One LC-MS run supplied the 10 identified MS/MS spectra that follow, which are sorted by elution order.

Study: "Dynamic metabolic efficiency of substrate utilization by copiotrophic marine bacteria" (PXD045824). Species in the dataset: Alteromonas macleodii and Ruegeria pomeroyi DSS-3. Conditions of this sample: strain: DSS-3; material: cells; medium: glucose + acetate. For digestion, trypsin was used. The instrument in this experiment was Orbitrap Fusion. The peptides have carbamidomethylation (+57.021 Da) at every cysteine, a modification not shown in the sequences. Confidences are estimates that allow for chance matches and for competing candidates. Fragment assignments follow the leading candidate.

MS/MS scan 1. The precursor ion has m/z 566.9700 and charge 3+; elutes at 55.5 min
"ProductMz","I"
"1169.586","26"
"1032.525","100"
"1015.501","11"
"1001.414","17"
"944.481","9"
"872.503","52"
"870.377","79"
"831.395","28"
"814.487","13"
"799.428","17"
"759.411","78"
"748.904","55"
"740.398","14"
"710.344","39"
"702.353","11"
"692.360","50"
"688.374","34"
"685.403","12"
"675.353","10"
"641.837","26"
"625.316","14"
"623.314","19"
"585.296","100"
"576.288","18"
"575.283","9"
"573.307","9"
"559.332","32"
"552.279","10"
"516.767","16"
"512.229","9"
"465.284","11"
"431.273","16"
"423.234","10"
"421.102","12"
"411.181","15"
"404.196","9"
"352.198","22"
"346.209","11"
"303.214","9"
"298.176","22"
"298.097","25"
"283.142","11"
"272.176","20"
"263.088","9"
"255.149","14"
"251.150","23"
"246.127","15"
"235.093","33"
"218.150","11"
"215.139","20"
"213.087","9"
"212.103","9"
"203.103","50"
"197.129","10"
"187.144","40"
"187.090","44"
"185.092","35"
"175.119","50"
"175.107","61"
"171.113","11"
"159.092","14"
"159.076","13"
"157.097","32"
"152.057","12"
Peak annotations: 585.296: y9++; 1032.525: y8; 759.411: y6; 175.107: a2; 748.904: y12++; 872.503: y7; 203.103: b2; 692.360: y11++; 175.119: y1; 187.144: int(TL-CO); 185.092: b2-H2O; 688.374: y5; 559.332: y4; 1169.586: y9; 641.837: y10++; 298.097: int(HC); 251.150: int(LH); 352.198: int(TLH); 298.176: b3-H2O; 215.139: int(TL); 576.288: y9-H2O++; 799.428: y13++; 516.767: y8++; 431.273: y3; 411.181: int(LHC); 740.398: y12-NH3++; 465.284: int(LTLH); 1015.501: y8-NH3; 197.129: int(TL-H2O); 303.214: y2; 512.229: int(TLHC)
Potential peptides:
1) TTLTLHCIAEQQKR - near certain
Mods: only the fixed ones | Intensity explained: 64%
Further peaks fit a co-eluting peptide: MMCSAETFR (2+), giving 263.088: b2; 423.234: y3; 552.279: y4; 623.314: y5; 710.344: y6; 870.377: y7; 1001.414: y8

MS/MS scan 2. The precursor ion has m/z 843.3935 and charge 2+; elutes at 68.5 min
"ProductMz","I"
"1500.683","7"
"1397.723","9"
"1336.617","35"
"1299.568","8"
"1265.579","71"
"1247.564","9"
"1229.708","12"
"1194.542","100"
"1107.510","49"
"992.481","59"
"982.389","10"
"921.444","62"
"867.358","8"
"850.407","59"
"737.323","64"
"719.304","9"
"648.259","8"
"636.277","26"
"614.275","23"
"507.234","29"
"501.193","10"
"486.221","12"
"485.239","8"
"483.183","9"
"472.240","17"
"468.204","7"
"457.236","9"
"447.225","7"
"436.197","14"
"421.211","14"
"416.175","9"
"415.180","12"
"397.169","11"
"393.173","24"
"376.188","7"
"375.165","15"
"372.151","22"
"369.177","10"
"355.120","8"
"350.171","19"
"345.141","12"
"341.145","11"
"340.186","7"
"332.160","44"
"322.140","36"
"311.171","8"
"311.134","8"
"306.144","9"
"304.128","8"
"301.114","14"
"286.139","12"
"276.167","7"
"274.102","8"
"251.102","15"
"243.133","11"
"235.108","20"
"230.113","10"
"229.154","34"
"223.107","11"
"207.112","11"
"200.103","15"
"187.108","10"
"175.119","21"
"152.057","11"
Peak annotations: 1194.542: y11; 1265.579: y12; 737.323: y6; 921.444: y8; 850.407: y7; 992.481: y9; 1107.510: y10; 332.160: b3-H2O; 322.140: int(SYA); 1336.617: y13; 507.234: y4; 636.277: y5; 175.119: y1; 235.108: int(YA); 350.171: b3; 251.102: int(SY); 436.197: y3; 421.211: b4; 345.141: int(AASD); 223.107: int(SY-CO); 207.112: int(YA-CO); 230.113: int(AAS); 187.108: b2; 306.144: int(YAA); 1247.564: y12-H2O; 304.128: int(SYA-H2O); 274.102: int(ASD); 276.167: y2
Potential peptides:
1) VSYAASDAALTEACTR - near certain
Mods: only the fixed ones | Intensity explained: 66%

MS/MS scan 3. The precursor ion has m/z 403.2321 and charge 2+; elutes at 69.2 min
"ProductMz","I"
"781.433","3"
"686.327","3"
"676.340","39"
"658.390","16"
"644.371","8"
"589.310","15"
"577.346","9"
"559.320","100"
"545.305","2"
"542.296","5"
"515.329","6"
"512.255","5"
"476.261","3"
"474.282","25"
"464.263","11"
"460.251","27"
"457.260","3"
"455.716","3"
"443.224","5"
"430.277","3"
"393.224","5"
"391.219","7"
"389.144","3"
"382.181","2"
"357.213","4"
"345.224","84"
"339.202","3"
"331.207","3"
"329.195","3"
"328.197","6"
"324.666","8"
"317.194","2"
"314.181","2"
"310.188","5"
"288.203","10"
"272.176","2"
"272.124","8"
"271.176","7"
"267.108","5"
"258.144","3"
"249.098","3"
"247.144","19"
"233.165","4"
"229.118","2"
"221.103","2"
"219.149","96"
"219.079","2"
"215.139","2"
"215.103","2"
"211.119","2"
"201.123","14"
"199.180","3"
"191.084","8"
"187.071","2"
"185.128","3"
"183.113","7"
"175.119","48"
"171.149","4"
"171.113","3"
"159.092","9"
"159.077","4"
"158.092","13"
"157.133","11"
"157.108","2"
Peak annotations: 559.320: y5; 219.149: a2; 345.224: y3; 175.119: y1; 460.251: y4; 247.144: b2; 658.390: y6; 158.092: y1-NH3; 288.203: y2; 272.124: int(VDG); 271.176: y2-NH3; 443.224: b4-H2O; 542.296: y5-NH3; 171.113: int(GL); 215.103: int(VD); 157.108: y1-H2O
Potential peptides:
1) FVVDGLR - near certain
Mods: none | Intensity explained: 61%

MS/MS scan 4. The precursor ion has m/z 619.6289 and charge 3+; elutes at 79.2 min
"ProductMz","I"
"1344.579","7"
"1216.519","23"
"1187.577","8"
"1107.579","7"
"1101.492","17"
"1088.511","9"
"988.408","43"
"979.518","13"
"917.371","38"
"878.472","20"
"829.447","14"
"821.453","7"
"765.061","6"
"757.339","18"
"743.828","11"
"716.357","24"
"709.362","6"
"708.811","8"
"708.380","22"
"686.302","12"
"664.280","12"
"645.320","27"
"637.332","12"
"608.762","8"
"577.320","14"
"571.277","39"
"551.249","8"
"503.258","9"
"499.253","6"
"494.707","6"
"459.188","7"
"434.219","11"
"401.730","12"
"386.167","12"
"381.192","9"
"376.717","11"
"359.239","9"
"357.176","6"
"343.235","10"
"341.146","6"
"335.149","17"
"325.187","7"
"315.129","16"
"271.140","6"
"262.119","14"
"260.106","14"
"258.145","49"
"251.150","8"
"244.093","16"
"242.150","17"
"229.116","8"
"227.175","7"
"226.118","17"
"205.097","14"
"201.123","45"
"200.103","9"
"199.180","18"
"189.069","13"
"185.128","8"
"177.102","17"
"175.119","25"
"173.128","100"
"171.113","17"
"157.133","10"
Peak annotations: 173.128: a2; 258.145: b3; 201.123: b2; 988.408: y8; 571.277: y4; 917.371: y7; 175.119: y1; 1216.519: y10; 757.339: y6; 242.150: int(GIA); 171.113: int(LG); 335.149: y2; 1101.492: y9; 315.129: int(AQD); 244.093: int(QD); 260.106: int(VC); 386.167: int(AAQD); 664.280: y11-NH3++; 686.302: y5; 743.828: y13++; 434.219: y3; 157.133: int(IA-CO); 200.103: int(AQ); 229.116: int(DL); 185.128: int(IA); 608.762: y10++; 551.249: y9++; 1344.579: y11; 459.188: y7++; 494.707: y8++; 271.140: int(AAQ); 357.176: int(QDL)
Potential peptides:
1) SLGIAAQDLACADHVCR - near certain
Mods: only the fixed ones | Intensity explained: 62%

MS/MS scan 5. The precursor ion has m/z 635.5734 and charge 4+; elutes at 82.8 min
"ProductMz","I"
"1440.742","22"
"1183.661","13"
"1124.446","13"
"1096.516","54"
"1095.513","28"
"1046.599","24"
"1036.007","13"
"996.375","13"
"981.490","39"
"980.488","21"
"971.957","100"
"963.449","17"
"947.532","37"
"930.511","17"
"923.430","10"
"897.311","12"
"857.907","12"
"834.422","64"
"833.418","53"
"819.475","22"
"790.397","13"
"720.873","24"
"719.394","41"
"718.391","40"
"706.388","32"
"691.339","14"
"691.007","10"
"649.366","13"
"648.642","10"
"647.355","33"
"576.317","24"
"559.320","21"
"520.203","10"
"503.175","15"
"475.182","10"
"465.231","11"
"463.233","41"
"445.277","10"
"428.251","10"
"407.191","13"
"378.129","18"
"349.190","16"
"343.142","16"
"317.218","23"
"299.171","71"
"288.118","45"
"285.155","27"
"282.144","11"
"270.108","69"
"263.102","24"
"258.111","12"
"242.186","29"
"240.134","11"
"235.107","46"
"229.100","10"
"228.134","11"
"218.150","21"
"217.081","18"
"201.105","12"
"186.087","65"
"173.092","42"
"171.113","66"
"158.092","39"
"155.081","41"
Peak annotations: 971.957: y16++; 299.171: int(NAL); 171.113: b2; 947.532: y8; 706.388: y6; 242.186: y2-H2O; 285.155: b3; 720.873: y12++; 1046.599: y9; 317.218: y3; 1440.742: y12; 819.475: y7; 559.320: y5; 963.449: y16-NH3++; 930.511: y8-NH3; 343.142: int(PMN); 503.175: int(PMNC); 691.339: y17+++ isotope; 1183.661: y10; 1036.007: y17++; 790.397: y20+++; 857.907: y14++; 445.277: y4; 923.430: y15++; 428.251: y4-NH3; 691.007: y17+++
Potential peptides:
1) AVNALKPMNCPCHVQIFNQGLK - near certain
Mods: only the fixed ones | Intensity explained: 39%
Further peaks fit a co-eluting peptide: ATDFDAAINMAK (2+), giving 173.092: b2; 218.150: y2; 288.118: b3; 349.190: y3; 463.233: y4; 576.317: y5; 647.355: y6; 718.391: y7; 833.418: y8; 980.488: y9; 1095.513: y10

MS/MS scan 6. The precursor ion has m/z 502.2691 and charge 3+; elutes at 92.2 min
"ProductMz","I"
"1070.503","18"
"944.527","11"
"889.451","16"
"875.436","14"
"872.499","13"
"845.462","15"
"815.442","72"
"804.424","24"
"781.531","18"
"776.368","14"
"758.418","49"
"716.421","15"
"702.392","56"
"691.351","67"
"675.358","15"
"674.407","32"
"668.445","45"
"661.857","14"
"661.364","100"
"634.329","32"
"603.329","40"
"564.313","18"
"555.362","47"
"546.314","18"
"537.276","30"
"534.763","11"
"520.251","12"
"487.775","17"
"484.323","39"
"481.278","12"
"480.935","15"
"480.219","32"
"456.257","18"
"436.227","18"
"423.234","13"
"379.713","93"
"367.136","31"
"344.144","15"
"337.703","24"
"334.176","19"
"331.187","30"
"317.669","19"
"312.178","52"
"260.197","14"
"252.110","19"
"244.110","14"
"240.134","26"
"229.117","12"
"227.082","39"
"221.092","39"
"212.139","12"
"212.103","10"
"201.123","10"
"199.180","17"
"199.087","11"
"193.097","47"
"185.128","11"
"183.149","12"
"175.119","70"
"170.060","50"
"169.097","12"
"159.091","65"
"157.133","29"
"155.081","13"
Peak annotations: 603.329: y5; 240.134: b3-CH4SO; 845.462: y7; 716.421: y6; 480.935: p-CH4SO+++; 260.197: y2; 423.234: y7++; 944.527: y8
Potential peptides:
1) M[Oxidation]GVEKVELDDLLK - very likely
Mods: oxidation on M1 | Intensity explained: 8%
Further peaks fit a co-eluting peptide: AIDRFVIGPNTFR (3+), giving 175.119: y1; 185.128: b2; 456.257: b4; 537.276: y4; 634.329: y5; 691.351: y6; 702.392: b6; 872.499: b8

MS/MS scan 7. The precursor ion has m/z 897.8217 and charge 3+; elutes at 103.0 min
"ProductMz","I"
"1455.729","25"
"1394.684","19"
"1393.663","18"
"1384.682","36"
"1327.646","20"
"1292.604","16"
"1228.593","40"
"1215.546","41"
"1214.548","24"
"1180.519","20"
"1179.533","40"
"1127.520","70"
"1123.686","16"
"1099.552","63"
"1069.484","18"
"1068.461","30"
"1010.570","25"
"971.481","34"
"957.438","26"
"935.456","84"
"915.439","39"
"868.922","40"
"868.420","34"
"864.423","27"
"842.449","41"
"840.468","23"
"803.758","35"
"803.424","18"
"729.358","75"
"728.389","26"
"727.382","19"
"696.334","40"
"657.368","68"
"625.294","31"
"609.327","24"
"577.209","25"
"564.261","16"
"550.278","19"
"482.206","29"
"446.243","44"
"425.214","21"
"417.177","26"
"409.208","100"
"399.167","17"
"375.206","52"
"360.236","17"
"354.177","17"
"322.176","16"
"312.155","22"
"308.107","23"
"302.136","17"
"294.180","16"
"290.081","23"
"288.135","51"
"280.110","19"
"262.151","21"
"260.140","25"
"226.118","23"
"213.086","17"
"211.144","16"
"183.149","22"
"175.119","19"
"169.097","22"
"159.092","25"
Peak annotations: 657.368: y6; 1099.552: y11; 842.449: y8; 1228.593: y12; 1384.682: y14; 803.758: y23+++ isotope; 1010.570: b9; 1455.729: y15; 550.278: y11++; 803.424: y23+++; 360.236: y3
Potential peptides:
1) LGIPLKEQMILAGVEGAENAPAEGRK - very likely
Mods: none | Intensity explained: 20%

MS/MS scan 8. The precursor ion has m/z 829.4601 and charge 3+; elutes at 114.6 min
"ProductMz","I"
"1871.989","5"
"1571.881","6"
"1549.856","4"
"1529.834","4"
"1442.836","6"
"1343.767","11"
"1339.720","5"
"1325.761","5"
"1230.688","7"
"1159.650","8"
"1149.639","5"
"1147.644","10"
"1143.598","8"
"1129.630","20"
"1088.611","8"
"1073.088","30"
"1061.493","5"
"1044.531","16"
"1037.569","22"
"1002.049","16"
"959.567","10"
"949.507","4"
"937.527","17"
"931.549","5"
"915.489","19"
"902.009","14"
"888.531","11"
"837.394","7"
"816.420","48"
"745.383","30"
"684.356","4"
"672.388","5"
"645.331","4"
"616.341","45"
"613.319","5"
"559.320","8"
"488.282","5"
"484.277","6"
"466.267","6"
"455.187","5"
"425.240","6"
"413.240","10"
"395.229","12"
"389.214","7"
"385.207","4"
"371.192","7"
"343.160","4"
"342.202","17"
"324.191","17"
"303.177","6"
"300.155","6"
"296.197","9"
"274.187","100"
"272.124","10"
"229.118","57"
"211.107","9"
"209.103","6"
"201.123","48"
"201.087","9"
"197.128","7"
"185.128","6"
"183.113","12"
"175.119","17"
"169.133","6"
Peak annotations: 274.187: y2; 229.118: b2; 816.420: y8; 201.123: a2; 616.341: y6; 1073.088: y21++; 745.383: y7; 1037.569: y20++; 1129.630: y22++; 915.489: y9; 324.191: b3-H2O; 342.202: b3; 175.119: y1; 1044.531: y10; 1002.049: y19++; 902.009: y17++; 395.229: b4-H2O; 1343.767: b13; 272.124: int(AAE); 413.240: b4; 1147.644: b11; 201.087: int(AE); 211.107: b2-H2O; 296.197: int(PVV); 1143.598: y11; 559.320: y5; 389.214: y3; 197.128: int(PV); 185.128: int(IA); 1571.881: b15; 484.277: b5; 466.267: b5-H2O; 425.240: int(PVVE); 169.133: int(PV-CO); 300.155: int(EVA); 1442.836: b14; 1325.761: b13-H2O; 488.282: y4; 613.319: b6; 672.388: b13++; 1339.720: y13; 385.207: int(IAAE); 343.160: int(AAEA); 1549.856: y15; 684.356: b7
Potential peptides:
1) EVIAAEAPRPLPVVEVAEGAVDVR - near certain
Mods: none | Intensity explained: 84%

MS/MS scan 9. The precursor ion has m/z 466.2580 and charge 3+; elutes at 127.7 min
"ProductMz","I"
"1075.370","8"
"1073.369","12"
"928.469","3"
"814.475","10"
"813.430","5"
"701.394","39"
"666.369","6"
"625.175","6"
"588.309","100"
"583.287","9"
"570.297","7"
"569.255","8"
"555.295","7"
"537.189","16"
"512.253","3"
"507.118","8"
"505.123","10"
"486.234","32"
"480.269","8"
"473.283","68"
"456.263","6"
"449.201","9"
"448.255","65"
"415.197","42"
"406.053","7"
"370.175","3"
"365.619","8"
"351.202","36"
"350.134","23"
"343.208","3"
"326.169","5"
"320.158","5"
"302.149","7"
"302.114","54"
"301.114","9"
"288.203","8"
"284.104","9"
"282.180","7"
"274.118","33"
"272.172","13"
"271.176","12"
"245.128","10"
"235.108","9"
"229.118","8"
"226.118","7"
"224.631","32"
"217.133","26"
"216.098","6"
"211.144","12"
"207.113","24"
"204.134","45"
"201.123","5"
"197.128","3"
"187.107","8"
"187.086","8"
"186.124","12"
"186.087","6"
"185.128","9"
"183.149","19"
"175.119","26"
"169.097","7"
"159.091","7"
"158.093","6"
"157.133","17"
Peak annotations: 588.309: y5; 473.283: y4; 302.114: b2; 415.197: b3; 701.394: y6; 351.202: y6++; 274.118: a2; 486.234: b4; 175.119: y1; 183.149: int(PL-CO); 157.133: int(LA-CO); 211.144: int(PL); 271.176: y2-NH3; 814.475: y7; 301.114: int(DGQ); 185.128: int(LA); 583.287: b5; 284.104: b2-H2O; 288.203: y2; 229.118: int(LD); 282.180: int(LAP); 159.091: W immonium; 570.297: y5-H2O; 555.295: a5; 169.097: int(AP); 158.093: y1-NH3; 186.087: int(GQ); 201.123: int(LD-CO)
Potential peptides:
1) DWLAPLLDGQIR - near certain
Mods: none | Intensity explained: 58%

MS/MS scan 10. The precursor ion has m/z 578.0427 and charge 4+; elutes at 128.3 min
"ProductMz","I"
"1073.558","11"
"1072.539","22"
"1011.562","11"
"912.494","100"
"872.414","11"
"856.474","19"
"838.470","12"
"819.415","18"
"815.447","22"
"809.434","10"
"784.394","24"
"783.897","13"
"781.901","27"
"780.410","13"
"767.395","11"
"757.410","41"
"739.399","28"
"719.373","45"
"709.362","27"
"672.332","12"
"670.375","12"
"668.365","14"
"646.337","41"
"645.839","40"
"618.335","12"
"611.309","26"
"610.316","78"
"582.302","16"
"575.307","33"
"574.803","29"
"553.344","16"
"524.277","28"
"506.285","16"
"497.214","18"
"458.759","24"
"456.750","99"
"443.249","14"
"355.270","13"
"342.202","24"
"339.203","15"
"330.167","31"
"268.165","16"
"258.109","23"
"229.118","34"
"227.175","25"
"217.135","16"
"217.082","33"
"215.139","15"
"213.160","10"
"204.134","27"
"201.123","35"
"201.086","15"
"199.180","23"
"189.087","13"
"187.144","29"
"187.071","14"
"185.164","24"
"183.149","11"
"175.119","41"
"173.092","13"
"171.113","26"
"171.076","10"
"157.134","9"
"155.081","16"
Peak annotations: 610.316: y11++; 719.373: y13++; 757.410: y6-NH3; 175.119: y1; 646.337: y12++ isotope; 645.839: y12++; 575.307: y10++ isotope; 574.803: y10++; 524.277: y9++; 784.394: y14++ isotope; 458.759: y8++; 258.109: b3; 819.415: y15++; 268.165: int(PGL); 339.203: int(PGLA); 783.897: y14++; 618.335: y5; 672.332: b7; 872.414: b9
Potential peptides:
1) AGEFPGLAEFAATMAARPAFQR - near certain
Mods: none | Intensity explained: 35%
Further peaks fit a co-eluting peptide: KLIEEGSVTDLLVPFDHIVGK (4+), giving 204.134: y2; 355.270: b3; 553.344: y5; 670.375: b6; 856.474: b8; 912.494: y8; 1011.562: y9